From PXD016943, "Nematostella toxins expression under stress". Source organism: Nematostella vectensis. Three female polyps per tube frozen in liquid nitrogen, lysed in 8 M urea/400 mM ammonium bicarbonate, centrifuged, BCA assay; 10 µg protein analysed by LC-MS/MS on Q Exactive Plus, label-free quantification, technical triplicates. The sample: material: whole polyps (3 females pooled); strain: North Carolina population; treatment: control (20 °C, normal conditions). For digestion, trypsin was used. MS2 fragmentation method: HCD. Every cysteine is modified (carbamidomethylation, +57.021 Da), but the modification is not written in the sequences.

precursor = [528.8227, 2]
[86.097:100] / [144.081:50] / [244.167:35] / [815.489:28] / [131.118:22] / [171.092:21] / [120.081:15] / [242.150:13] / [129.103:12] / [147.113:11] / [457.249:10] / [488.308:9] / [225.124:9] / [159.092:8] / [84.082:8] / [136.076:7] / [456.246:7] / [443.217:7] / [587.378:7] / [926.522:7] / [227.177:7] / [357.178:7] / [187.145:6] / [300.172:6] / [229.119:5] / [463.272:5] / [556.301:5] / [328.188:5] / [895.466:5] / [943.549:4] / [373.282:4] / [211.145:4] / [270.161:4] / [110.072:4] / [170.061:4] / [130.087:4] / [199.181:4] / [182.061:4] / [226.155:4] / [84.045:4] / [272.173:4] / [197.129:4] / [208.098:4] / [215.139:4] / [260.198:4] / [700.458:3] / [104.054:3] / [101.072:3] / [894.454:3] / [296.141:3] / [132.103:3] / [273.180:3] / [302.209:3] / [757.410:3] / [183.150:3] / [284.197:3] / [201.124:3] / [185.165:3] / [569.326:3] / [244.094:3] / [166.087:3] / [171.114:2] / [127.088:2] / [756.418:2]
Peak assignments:
86.097	Imm-L/I
815.489	y7
242.150	b2
129.103	y1-H2O
147.113	y1
488.308	y4
225.124	b2-NH3
84.082	Imm-K-NH3
456.246	QDIV internal
443.217	DIVD internal
587.378	y5
926.522	y8-NH3
357.178	b3
463.272	y8-H2O 2+
328.188	DIV internal
943.549	y8
373.282	y3
130.087	y1-NH3
84.045	Imm-Q-NH3
260.198	y2
700.458	y6
101.072	Imm-Q
569.326	b5
Interpretation: LQDIVDLLK [0.99]
Chemical formula: C48H85N11O15 | Calculated monoisotopic mass: 1055.6227 Da | Precursor mass error: +7.7 ppm | Matched intensity: 48% | Backbone bonds with an ion: 8 of 8 | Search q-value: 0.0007 | From protein: Uncharacterized protein (NEMVEDRAFT_v1g238021, A7RG62) | Residues: 219-227 | Protein's organism: Nematostella vectensis | Observed mass: 1055.631 Da | Residues whose order the peaks leave open: none